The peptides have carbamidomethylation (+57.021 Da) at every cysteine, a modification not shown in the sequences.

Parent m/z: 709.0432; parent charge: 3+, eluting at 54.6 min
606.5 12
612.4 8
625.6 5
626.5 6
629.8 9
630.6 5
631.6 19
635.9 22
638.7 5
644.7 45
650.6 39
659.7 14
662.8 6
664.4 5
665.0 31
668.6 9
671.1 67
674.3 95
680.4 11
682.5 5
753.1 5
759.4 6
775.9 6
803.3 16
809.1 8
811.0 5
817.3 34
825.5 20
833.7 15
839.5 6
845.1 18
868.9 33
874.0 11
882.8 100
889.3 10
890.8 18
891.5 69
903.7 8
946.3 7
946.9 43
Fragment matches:
b12(2+)	629.8
b19(3+)	650.6
b20(3+)	674.3
b14(2+)	753.1
b16(2+)	817.3
b8-H2O	839.5
b17(2+)	882.8
b18(2+)	946.9
Peptide candidates:
1. DVGLKRTSTGSRVFGAMKGAS (90%)
Theoretical neutral mass: 2124.1110 Da | Explained intensity: 39% | Cleavages seen: 7 of 20 | Residues the ladder does not order: D1-R12, V13-F14, G15-A16

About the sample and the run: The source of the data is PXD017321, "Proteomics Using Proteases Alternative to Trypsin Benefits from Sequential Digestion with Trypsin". The sample comes from Schizosaccharomyces pombe OY26. Recorded for this sample: strain: oy26; material: whole cell lysate; extract: in-gel digest with AspN. The sample was digested using Asp-N. Instrument = LTQ Orbitrap Elite; fragmentation = CID. Low-resolution MS/MS; allow 0.5 m/z on fragment masses.